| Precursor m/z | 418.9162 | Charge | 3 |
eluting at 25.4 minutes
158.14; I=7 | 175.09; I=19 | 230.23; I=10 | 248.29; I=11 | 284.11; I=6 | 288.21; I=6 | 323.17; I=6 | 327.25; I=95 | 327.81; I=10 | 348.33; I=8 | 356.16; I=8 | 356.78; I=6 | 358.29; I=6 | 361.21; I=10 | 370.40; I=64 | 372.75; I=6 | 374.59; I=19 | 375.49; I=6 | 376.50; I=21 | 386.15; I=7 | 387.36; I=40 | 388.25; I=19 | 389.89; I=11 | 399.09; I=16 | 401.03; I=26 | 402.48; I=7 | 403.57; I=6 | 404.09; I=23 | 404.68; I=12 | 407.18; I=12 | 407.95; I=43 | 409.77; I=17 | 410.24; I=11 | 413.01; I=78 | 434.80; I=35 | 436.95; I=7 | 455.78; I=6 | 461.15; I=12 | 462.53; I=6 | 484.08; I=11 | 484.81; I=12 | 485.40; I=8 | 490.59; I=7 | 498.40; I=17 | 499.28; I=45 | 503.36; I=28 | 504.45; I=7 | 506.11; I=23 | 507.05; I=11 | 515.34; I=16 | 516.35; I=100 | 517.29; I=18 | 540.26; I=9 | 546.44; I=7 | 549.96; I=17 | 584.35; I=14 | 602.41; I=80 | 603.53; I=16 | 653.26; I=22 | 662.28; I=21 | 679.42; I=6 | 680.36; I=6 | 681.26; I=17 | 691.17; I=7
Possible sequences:
1. (tmt)-TATVHEVIR, probability 0.99
Calculated monoisotopic mass: 1253.7295 Da
Precursor error: -2.2 ppm
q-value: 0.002
Source protein: Origin recognition complex subunit 1 (Orc1, Q9Z1N2)
Residues: 520-528
Taxon: Mus musculus
Order not shown by the fragments: T1-T3
Annotation:
158.14  y1-NH3
175.09  y1
288.21  y2
327.25  y5^2+
370.40  b5^2+
387.36  y3
413.01  p-H2O^3+
434.80  b6^2+
485.40  b3-H2O
503.36  b3
504.45  b3 isotope
516.35  y4
517.29  y4 isotope
584.35  b4-H2O
602.41  b4
603.53  b4 isotope

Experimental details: Sample species: Mus musculus. The digest was prepared with trypsin. Run on Orbitrap Eclipse, fragmented with CID. Fragment tolerance: 0.5 m/z.